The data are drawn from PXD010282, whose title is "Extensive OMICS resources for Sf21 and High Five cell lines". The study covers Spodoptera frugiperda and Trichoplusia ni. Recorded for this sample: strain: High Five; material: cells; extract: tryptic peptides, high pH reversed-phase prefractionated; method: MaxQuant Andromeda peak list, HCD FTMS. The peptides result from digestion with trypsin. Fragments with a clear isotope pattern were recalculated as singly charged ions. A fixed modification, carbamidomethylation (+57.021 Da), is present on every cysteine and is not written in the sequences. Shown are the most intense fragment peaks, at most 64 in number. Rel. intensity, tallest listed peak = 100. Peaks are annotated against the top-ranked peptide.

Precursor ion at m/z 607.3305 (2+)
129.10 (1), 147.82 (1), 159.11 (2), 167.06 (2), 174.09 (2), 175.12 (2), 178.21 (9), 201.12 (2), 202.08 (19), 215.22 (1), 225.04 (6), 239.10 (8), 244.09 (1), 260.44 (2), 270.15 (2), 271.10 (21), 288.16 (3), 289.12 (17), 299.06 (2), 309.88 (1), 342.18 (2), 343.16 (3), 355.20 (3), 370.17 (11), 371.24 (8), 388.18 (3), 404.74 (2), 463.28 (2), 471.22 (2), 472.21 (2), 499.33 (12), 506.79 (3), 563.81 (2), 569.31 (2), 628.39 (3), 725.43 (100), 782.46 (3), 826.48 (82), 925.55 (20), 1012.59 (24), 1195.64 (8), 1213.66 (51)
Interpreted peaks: a2 (174.09); y1 (175.12); internal VT (201.12); b2 (202.08); internal SVT-H2O (270.15); b3-H2O (271.10); internal SVT (288.16); b3 (289.12); internal PEK (355.20); b4-H2O (370.17); y3 (371.24); b4 (388.18); y7-H2O++ (404.74); y8++ (463.28); b5-H2O (471.22); b5-NH3 (472.21); y4 (499.33); y9++ (506.79); y10++ (563.81); y5 (628.39); y6 (725.43); y7 (826.48); y8 (925.55); y9 (1012.59); parent (1213.66)
Ranked matches:
  SNSVTPEKPVR - 99%
Modifications: none | Formula: C51H88N16O18 | Calculated monoisotopic mass: 1212.6463 Da | Precursor mass error: +0.2 ppm | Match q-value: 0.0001 | Taxon: Trichoplusia ni